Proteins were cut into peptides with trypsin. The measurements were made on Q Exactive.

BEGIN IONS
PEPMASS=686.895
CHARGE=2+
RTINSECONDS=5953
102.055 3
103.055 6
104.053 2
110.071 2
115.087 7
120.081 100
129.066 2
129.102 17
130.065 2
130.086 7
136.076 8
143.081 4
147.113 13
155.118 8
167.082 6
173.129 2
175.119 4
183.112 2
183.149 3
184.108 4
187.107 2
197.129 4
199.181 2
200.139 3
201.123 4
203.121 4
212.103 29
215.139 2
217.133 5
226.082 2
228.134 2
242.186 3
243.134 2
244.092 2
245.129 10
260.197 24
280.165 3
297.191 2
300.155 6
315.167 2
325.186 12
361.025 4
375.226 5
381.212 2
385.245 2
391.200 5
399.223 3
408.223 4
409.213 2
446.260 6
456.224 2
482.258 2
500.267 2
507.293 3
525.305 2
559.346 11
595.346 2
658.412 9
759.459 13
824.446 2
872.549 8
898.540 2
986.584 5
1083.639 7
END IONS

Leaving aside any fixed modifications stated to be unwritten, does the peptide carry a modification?
Negative.

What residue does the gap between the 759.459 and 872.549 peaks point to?
A gap of 113.090 fits leucine or isoleucine (L/I), residue mass 113.084.

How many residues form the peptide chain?
Its length is 13 residues.

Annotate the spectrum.
147.113 (y1) | 260.197 (y2) | 375.226 (y3) | 446.260 (y4) | 559.346 (y5) | 658.412 (y6) | 759.459 (y7) | 872.549 (y8) | 986.584 (y9) | 1083.639 (y10) | 143.081 (b2) | 129.102 (y1-H2O) | 130.086 (y1-NH3) | 242.186 (y2-H2O) | 115.087 (a2) | 173.129 (int. TV-CO) | 183.112 (int. TV-H2O) | 184.108 (int. PN-CO) | 197.129 (int. LT-H2O) | 200.139 (int. NL-CO) | 201.123 (int. TV) | 212.103 (int. PN) | 215.139 (int. LT) | 217.133 (int. FP-CO) | 228.134 (int. NL) | 245.129 (int. FP) | 300.155 (int. LAD) | 325.186 (int. PNL) | 385.245 (int. TVLA) | 399.223 (int. VLAD) | 525.305 (int. PNLTV) | 120.081 (Imm-F)

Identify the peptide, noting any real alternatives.
AAFPNLTVLADLK
How sure: 0.99

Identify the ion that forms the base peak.
m/z 120.081 is assigned as Imm-F, that is, the immonium ion of phenylalanine.

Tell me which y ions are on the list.
y1, y2, y3, y4, y5, y6, y7, y8, y9 and y10.

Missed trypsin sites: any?
No missed cleavages.

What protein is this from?
3-hexulose-6-phosphate synthase (hxlA, A0A0B6B0N8), residues 49 to 61.